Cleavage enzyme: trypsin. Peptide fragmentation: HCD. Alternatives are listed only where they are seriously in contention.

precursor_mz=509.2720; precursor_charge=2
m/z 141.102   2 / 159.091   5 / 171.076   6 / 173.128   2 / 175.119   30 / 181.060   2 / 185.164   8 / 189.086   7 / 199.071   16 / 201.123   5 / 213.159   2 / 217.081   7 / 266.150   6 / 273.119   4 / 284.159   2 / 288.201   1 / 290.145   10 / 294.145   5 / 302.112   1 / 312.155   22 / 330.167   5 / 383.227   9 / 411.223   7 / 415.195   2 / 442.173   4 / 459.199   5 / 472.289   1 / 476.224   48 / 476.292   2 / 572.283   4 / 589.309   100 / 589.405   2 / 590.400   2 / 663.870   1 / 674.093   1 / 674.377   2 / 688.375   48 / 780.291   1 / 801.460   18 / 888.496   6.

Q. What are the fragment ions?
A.
175.119 → y1 +R
290.145 → y2 +D
476.224 → y3 +W
589.309 → y4 +L
688.375 → y5 +V
801.460 → y6 +L
888.496 → y7 +S
217.081 → b2 +ES
330.167 → b3 +L
273.119 → y2-NH3
459.199 → y3-NH3
572.283 → y4-NH3
199.071 → b2-H2O
312.155 → b3-H2O
411.223 → b4-H2O
189.086 → a2
173.128 → int SL-CO
185.164 → int LV-CO
201.123 → int SL
213.159 → int LV
302.112 → int WD
415.195 → int LWD
159.091 → imm(W)

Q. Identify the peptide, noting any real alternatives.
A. {"ESLVLWDR": 0.99}

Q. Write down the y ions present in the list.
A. y1, y2, y3, y4, y5, y6 and y7.